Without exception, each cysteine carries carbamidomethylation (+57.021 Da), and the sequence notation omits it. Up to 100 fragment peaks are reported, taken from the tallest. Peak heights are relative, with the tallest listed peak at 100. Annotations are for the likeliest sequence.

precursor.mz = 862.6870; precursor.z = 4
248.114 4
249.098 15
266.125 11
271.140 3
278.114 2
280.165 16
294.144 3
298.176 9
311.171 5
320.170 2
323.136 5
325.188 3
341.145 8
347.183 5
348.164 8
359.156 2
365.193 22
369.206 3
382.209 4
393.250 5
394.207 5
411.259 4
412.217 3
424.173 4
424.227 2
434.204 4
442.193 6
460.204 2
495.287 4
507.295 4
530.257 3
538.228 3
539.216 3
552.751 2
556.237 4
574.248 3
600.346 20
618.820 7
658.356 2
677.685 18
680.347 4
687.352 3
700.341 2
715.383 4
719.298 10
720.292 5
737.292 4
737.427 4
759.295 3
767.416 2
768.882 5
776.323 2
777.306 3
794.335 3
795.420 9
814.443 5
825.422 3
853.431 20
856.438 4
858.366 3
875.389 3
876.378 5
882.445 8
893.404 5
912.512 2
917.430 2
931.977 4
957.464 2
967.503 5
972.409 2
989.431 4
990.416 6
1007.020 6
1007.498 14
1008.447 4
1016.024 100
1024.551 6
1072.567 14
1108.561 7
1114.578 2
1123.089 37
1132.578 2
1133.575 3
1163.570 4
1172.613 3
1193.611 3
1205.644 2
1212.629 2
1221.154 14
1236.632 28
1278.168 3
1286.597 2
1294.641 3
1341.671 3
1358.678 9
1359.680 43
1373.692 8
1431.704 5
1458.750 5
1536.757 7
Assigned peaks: y6 at 600.346; y7^2 +H at 369.206; y10 +SSI at 1024.551; y12 +PD at 1236.632; y12^2 at 618.820; y13 +H at 1373.692; y13^2 at 687.352; y14 +Y at 1536.757; y14^2 at 768.882; y15^2 +I at 825.422; y16^2 +N at 882.445; y17^2 +V at 931.977; y18^2 +A at 967.503; y19^2 +P at 1016.024; y19^3 at 677.685; y20^2 +L at 1072.567; y20^3 at 715.383; y21^2 +T at 1123.089; y22^2 +V at 1172.613; y23^2 +P at 1221.154; y23^3 at 814.443; y24^2 +N at 1278.168; b3 +ETQ at 359.156; b4 +T at 460.204; b5 +N at 574.248; b7 +YG at 794.335; b8 +V at 893.404; y19-H2O^2 at 1007.020; y21-NH3^2 at 1114.578; y23-NH3^2 at 1212.629; b3-H2O at 341.145; b4-H2O at 442.193; b5-H2O at 556.237; b6-H2O at 719.298; b6-NH3 at 720.292; b7-H2O at 776.323; b7-NH3 at 777.306; b8-H2O at 875.389; b8-NH3 at 876.378; b9-H2O at 989.431; b9-NH3 at 990.416; b12-H2O at 1286.597; GVN internal at 271.140; NY internal at 278.114; PVT-H2O internal at 280.165; PVT internal at 298.176; VNP internal at 311.171; PGGL internal at 325.188; PAVN internal at 382.209; PVTL internal at 411.259; NPVT internal at 412.217; NYGV internal at 434.204; PAVNIY internal at 658.356
Potential peptides:
1. ETQTNYGVNPVTLPAVNIYHPDSSIHPGGLTR (confidence 99%)
Mods: none
Backbone bonds with an ion: 20 of 31
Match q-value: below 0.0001
From protein: Catecholate siderophore receptor Fiu (fiu, Q8X7W7)
Taxon: Escherichia coli
Neutral mass: 3446.719 Da

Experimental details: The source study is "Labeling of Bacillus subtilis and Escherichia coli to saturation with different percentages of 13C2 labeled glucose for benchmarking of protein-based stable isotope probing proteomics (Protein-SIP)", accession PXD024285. Organisms in this study: Escherichia coli and Bacillus subtilis subsp. subtilis 6051-HGW. Conditions of this sample: strain: K12; material: cells; medium: M9 minimal medium with glucose; treatment: glucose-2-13C labeling; dose: 0% 13C2 glucose (natural abundance). Protein digestion was performed with trypsin. The spectra come from Q Exactive Plus, and fragmentation was by HCD.